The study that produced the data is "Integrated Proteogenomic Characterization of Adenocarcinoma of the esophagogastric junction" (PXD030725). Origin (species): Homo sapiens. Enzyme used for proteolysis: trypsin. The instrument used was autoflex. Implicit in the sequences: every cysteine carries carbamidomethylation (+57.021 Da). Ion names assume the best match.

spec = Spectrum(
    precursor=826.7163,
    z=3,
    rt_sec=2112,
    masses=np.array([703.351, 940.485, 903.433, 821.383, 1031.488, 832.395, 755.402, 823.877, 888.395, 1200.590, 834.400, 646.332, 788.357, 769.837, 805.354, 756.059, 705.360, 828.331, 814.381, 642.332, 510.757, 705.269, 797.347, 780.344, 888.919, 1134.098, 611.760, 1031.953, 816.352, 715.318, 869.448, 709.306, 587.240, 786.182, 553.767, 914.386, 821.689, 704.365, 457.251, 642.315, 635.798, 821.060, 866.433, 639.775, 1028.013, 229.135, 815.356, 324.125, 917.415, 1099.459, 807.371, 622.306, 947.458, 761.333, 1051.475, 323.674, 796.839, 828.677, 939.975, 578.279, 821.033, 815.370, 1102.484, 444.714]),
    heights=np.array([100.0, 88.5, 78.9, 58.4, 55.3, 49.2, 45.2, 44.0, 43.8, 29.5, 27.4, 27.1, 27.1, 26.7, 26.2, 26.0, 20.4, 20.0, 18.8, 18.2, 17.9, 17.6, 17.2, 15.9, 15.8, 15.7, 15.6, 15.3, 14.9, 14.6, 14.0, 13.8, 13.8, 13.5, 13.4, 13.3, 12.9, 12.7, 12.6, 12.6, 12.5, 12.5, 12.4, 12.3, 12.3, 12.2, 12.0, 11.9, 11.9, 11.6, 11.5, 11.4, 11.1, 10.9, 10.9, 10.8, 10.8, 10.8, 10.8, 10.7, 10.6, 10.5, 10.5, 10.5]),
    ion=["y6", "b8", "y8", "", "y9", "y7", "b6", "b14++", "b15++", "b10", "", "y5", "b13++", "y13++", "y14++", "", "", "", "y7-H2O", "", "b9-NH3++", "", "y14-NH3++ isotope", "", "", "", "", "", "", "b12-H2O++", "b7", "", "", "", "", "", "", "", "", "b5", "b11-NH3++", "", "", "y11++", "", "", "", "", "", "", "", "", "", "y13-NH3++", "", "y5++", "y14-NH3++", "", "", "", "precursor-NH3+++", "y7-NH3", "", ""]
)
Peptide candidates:
1. LRDEQLNAPYSCQAEGPCLTR, 99%
Modifications: only the fixed ones; Calculated mass: 2477.1427 Da; Intensity explained: 58%; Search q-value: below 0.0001; Protein: Threonine--tRNA ligase 2, cytoplasmic (TARS3, A2RTX5); Taxon: Homo sapiens; Neutral mass: 2477.127 Da